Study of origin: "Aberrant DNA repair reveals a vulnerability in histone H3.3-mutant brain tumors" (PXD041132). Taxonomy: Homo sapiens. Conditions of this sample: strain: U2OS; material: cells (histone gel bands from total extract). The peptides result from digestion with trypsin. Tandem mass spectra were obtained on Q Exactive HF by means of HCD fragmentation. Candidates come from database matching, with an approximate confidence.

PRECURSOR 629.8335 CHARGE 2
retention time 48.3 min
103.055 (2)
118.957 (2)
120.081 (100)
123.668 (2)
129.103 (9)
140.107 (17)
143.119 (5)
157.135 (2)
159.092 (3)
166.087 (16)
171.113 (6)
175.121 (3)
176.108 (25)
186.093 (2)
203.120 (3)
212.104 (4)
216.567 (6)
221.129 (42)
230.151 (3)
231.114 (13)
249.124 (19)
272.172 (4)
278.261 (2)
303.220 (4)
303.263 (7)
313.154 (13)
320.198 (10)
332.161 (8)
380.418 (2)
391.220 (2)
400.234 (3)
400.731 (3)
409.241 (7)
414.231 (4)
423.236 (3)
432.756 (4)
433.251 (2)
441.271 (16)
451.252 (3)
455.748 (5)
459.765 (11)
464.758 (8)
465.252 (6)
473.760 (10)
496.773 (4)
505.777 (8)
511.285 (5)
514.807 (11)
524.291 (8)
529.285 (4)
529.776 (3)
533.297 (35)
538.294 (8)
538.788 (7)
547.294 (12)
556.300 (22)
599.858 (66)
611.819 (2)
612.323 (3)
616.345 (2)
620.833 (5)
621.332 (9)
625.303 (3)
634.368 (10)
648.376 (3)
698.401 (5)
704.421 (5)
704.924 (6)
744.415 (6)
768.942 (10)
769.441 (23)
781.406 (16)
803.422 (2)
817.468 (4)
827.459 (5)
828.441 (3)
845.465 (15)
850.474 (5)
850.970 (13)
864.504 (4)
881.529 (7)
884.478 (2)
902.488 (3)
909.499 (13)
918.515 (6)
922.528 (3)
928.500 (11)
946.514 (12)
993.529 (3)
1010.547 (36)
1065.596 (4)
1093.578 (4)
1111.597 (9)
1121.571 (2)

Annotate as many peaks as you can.
y1 +F 166.087
y2 +F 313.154
y5 +PNT 625.303
y6 +R 781.406
y7 +K 909.499
y8 +T 1010.547
y8(2+) 505.777
y9 +T 1111.597
y9(2+) 556.300
b2 +FT 249.124
b5 +TKR 634.368
b7 +PN 845.465
b7(2+) 423.236
b8 +T 946.514
b8(2+) 473.760
b9 +F 1093.578
b9(2+) 547.294
y8-18(2+) 496.773
b2-18 231.114
b3-18 332.161
b7-18 827.459
b7-17 828.441
b7-18(2+) 414.231
b8-18 928.500
b8-18(2+) 464.758
b8-17(2+) 465.252
b9-18(2+) 538.294
b9-17(2+) 538.788
a2 221.129
a7 817.468
a8 918.515
p-18(2+) 620.833
PN internal 212.104
TK internal 230.151
imm. F 120.081

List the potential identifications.
* FTTKRPNTFF [0.99]

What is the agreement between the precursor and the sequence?
theoretical_mz=629.8326; error=+1.5 ppm.

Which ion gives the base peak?
The ion at m/z 120.081 is imm. F, corresponding to the immonium ion of phenylalanine.